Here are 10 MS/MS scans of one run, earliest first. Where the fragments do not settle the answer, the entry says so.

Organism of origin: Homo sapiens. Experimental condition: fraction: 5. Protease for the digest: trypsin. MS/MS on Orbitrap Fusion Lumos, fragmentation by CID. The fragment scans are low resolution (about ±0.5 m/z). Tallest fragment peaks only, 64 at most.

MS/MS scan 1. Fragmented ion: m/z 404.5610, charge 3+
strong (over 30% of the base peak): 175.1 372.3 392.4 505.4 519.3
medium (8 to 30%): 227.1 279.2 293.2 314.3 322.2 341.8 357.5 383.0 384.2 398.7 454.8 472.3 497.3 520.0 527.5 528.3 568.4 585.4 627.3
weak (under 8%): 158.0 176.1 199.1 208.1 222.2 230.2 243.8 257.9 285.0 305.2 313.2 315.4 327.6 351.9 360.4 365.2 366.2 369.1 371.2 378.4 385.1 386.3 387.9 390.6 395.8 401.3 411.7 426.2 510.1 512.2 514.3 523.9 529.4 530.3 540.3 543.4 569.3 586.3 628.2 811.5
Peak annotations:
519.3,b8²⁺
175.1,y1
314.3,y5²⁺
627.3,y5
398.7,parent-H2O³⁺
341.8,b5²⁺
454.8,b7²⁺
497.3,b3-NH3
293.2,b4²⁺
384.2,y3-NH3
585.4,b4
811.5,b6
514.3,b3
628.2,y5 iso1
401.3,y3
586.3,b4 iso1
Putative peptide: [TMT6plex]-RGAAPEPER
Estimated probability: 99%
Modifications: a TMT 6/10/11-plex tag on the N-terminus; Mass error: -0.8 ppm; Source protein: Telomerase reverse transcriptase (TERT, O14746); Residues: 240-248; Protein's organism: Homo sapiens; Neutral mass: 1210.661 Da

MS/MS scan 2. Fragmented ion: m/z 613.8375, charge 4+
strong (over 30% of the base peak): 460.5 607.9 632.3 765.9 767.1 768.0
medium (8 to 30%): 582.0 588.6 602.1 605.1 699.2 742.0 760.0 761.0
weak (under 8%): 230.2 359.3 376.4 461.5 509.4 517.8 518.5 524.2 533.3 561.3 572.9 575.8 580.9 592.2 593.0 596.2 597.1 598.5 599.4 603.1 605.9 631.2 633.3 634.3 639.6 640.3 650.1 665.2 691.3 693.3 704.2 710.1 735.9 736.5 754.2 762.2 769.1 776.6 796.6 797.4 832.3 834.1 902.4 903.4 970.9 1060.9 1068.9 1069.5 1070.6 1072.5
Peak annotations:
767.1,b10²⁺
460.5,y4²⁺ or b2
607.9,y10³⁺
632.3,b4
699.2,y13³⁺
602.1,y10-H2O³⁺ or y10-NH3³⁺
588.6,b7²⁺
639.6,y7²⁺
633.3,b4 iso1
710.1,b9²⁺
704.2,y8²⁺
517.8,y5²⁺
376.4,y1
Putative peptide: [TMT6plex]-ETGDGK[TMT6plex]ENEDGK[TMT6plex]EK[TMT6plex]
Estimated probability: 98%
Modifications: a TMT 6/10/11-plex tag on the N-terminus, a TMT 6/10/11-plex tag on K6, a TMT 6/10/11-plex tag on K12 and a TMT 6/10/11-plex tag on K14; Mass error: -2.3 ppm; Source protein: High mobility group nucleosome-binding domain-containing protein 5 (HMGN5, P82970); Residues: 204-217; Protein's organism: Homo sapiens; Neutral mass: 2451.321 Da

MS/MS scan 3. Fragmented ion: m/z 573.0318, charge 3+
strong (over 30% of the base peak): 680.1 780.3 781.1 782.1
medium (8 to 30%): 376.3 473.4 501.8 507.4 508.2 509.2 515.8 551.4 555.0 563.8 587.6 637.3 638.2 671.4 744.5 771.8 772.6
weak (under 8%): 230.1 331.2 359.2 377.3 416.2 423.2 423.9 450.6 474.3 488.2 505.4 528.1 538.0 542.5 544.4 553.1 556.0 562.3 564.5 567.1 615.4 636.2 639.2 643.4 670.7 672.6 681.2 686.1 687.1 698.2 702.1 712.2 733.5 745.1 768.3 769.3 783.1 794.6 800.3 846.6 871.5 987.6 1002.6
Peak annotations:
376.3,y1
671.4,b9²⁺
587.6,b7²⁺
377.3,y1 iso1
544.4,y3
615.4,y4
Putative peptide: [TMT6plex]-DK[TMT6plex]ISLSAPAK[TMT6plex]
Estimated probability: 75%
Neutral mass: 1716.074 Da

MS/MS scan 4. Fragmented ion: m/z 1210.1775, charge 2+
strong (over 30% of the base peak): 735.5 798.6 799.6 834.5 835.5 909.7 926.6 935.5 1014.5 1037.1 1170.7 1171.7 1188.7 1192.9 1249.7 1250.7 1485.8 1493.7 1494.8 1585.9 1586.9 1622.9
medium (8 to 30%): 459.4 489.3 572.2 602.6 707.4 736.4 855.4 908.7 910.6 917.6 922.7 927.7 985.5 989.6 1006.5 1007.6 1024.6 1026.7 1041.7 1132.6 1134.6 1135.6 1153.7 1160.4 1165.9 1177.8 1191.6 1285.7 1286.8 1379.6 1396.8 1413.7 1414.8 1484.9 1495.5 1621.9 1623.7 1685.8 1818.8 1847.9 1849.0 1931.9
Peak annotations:
798.6,y5
926.6,y6
1493.7,b11
1249.7,b9
735.5,b4
935.5,b6
1250.7,b9 iso1
834.5,b5
1170.7,y8
799.6,y5 iso1
1585.9,y12
459.4,b2
1484.9,y11
1006.5,b7
927.7,y6 iso1
989.6,b7-NH3
1041.7,y7
1396.8,y10-NH3
489.3,y2
1134.6,b8
1285.7,y9
1413.7,y10
736.4,b4 iso1
908.7,y6-H2O
1007.6,b7 iso1
1621.9,b12
602.6,y3
917.6,b6-H2O
707.4,a4 or y10²⁺
1153.7,y8-NH3
1847.9,y14
1024.6,y7-NH3
Putative peptide: [TMT6plex]-TQLYVTAQDEDQPVLLK[TMT6plex]
Estimated probability: 99%
Modifications: a TMT 6/10/11-plex tag on the N-terminus and a TMT 6/10/11-plex tag on K17; Mass error: -0.3 ppm; Source protein: Interleukin-1 alpha (IL1A, P01583); Residues: 189-205; Protein's organism: Homo sapiens; Neutral mass: 2418.340 Da

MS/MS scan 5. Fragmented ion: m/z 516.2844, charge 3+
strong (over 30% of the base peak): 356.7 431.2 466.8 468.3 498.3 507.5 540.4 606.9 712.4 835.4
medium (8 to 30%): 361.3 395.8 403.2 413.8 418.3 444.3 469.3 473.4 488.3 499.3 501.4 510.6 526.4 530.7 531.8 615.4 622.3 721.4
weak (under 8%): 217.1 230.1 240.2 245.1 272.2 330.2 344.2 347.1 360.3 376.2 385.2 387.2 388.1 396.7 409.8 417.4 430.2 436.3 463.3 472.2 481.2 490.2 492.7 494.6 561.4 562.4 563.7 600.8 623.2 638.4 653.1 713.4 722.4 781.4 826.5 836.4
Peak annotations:
468.3,y4
712.4,y6
356.7,y6²⁺
835.4,b5
466.8,b6²⁺
540.4,b7²⁺
418.3,b5²⁺
361.3,b4²⁺
721.4,b4
622.3,b3
413.8,y7²⁺
615.4,y5
510.6,parent-H2O³⁺
469.3,y4 iso1
836.4,b5 iso1
713.4,y6 iso1
826.5,y7
272.2,y2
463.3,y8²⁺
722.4,b4 iso1
623.2,b3 iso1
638.4,b9²⁺
Putative peptide: [TMT6plex]-FMNVNPFPVPR
Estimated probability: 99%
Modifications: a TMT 6/10/11-plex tag on the N-terminus; Mass error: -1.0 ppm; Source protein: Evolutionarily conserved signaling intermediate in Toll pathway, mitochondrial (ECSIT, Q9BQ95); Residues: 207-217; Protein's organism: Homo sapiens; Neutral mass: 1545.831 Da

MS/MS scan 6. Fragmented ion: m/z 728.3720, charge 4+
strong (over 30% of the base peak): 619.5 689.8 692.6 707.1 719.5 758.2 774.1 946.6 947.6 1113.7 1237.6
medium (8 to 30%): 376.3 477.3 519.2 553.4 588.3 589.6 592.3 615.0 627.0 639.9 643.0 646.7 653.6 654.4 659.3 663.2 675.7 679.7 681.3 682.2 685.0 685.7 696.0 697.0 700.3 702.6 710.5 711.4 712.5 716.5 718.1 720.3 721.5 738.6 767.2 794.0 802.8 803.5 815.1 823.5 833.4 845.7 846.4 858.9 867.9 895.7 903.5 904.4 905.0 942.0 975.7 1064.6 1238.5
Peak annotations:
689.8,b10²⁺
376.3,y1
718.1,b11²⁺
721.5,y4
895.7,b14²⁺
592.3,y3
1064.6,b7
477.3,y2
Putative peptide: [TMT6plex]-EEYEGNLLEAGLELERDEDTK[TMT6plex]
Estimated probability: 90%
Modifications: a TMT 6/10/11-plex tag on the N-terminus and a TMT 6/10/11-plex tag on K21; Mass error: +1.4 ppm; Source protein: Anoctamin-1 (ANO1, Q5XXA6); Residues: 129-149; Protein's organism: Homo sapiens; Neutral mass: 2909.459 Da

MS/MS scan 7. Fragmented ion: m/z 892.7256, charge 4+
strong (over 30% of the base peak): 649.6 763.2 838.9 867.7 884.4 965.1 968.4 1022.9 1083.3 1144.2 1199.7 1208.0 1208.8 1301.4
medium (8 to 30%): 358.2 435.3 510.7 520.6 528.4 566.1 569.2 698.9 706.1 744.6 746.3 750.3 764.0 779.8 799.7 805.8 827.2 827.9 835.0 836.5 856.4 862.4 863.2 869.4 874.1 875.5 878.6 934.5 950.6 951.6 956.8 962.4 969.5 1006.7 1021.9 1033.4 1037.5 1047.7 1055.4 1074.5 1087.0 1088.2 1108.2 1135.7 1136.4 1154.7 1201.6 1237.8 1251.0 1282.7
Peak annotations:
1208.0,y19²⁺
1022.9,b16²⁺
968.4,b7
838.9,y20³⁺
649.6,y10²⁺
867.7,y21³⁺
965.1,y15²⁺
706.1,y11²⁺
1055.4,b8
969.5,b7 iso1
569.2,b3
869.4,b6
358.2,b1
1087.0,y17²⁺
1136.4,b9-H2O or b18²⁺
1154.7,b9
1282.7,b10
1021.9,y16²⁺
Putative peptide: [TMT6plex]-QPNENGVSVQNENFEEIINLPIGSK[TMT6plex]PSR
Estimated probability: 90%
Modifications: a TMT 6/10/11-plex tag on the N-terminus and a TMT 6/10/11-plex tag on K25; Mass error: -0.0 ppm; Source protein: Ensconsin (MAP7, Q14244); Residues: 679-706; Protein's organism: Homo sapiens; Neutral mass: 3566.873 Da

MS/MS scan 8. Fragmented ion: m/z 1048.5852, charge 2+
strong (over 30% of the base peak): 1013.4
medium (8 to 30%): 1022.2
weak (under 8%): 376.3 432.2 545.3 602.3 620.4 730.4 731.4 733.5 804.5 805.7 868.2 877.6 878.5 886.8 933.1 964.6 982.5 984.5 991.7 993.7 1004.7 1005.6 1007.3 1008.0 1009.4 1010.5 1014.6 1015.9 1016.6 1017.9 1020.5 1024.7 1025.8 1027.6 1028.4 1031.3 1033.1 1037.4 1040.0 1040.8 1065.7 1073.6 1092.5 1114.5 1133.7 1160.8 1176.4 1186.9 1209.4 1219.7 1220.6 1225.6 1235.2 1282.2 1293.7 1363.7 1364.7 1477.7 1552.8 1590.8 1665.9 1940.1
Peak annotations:
730.4,b5
1004.7,y7
545.3,b3
1219.7,y9
804.5,y5
376.3,y1
877.6,b6
964.6,b7
1005.6,y7 iso1
1363.7,b11
733.5,y4
620.4,y3
Putative peptide: [TMT6plex]-AMLGQFSQAEALLMK[TMT6plex]
Estimated probability: 90%
Modifications: a TMT 6/10/11-plex tag on the N-terminus and a TMT 6/10/11-plex tag on K15; Mass error: -0.8 ppm; Neutral mass: 2095.156 Da

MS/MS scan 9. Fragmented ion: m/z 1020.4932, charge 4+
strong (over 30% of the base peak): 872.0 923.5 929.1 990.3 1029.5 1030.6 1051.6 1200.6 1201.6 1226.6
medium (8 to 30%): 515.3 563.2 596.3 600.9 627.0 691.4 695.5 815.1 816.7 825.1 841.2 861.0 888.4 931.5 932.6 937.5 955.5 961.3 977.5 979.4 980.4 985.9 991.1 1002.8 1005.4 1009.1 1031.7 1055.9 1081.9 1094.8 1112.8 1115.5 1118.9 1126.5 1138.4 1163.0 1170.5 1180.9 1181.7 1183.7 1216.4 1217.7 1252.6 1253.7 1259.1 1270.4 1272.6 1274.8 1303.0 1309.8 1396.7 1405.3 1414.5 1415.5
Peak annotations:
1029.5,y8
929.1,y16²⁺
872.0,y15²⁺
1030.6,y8 iso1
1200.6,y10
923.5,b6
1252.6,b9
515.3,y8²⁺
691.4,y5
1253.7,b9 iso1
1126.5,y9-NH3
1414.5,y25²⁺
1180.9,y20²⁺
563.2,y4
600.9,y10²⁺
1274.8,b21²⁺
815.1,y14²⁺
1216.4,y21²⁺
Putative peptide: [TMT6plex]-SMM[Oxidation]QSLSQNPDLAAQMMLNNPLFAGNPQLQEQMR
Estimated probability: 45%
Other candidates: [TMT6plex]-SM[Oxidation]MQSLSQNPDLAAQMMLNNPLFAGNPQLQEQMR 40%
The doubt is over which residue is modified.
Source protein: Ubiquilin-1 (UBQLN1, Q9UMX0); Residues: 402-435; Protein's organism: Homo sapiens; Neutral mass: 4077.944 Da

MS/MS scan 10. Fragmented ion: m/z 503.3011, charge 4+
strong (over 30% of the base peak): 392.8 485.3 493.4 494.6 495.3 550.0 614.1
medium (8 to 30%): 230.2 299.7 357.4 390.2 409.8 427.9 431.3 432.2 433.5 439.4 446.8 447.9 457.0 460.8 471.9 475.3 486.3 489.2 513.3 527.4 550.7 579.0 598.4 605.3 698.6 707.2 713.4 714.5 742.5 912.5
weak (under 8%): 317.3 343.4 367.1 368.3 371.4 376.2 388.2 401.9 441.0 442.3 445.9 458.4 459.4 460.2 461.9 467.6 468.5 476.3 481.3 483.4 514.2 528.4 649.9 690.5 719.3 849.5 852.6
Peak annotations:
493.4,y6²⁺
550.0,y7²⁺
495.3,y11³⁺
392.8,b6²⁺
614.1,y8²⁺
513.3,b8²⁺
527.4,b3
707.2,y10²⁺
713.4,b5
598.4,b4
579.0,b9²⁺
409.8,y8³⁺
471.9,y10³⁺
457.0,b7²⁺
742.5,y11²⁺
714.5,b5 iso1
912.5,b7
528.4,b3 iso1
371.4,y4²⁺
376.2,y1
Putative peptide: [TMT6plex]-ALLADAQLMLDHLK[TMT6plex]
Estimated probability: 99%
Modifications: a TMT 6/10/11-plex tag on the N-terminus and a TMT 6/10/11-plex tag on K14; Mass error: +0.2 ppm; Source protein: Unconventional myosin-XVIIIa (MYO18A, Q92614); Residues: 1663-1676; Protein's organism: Homo sapiens; Neutral mass: 2009.175 Da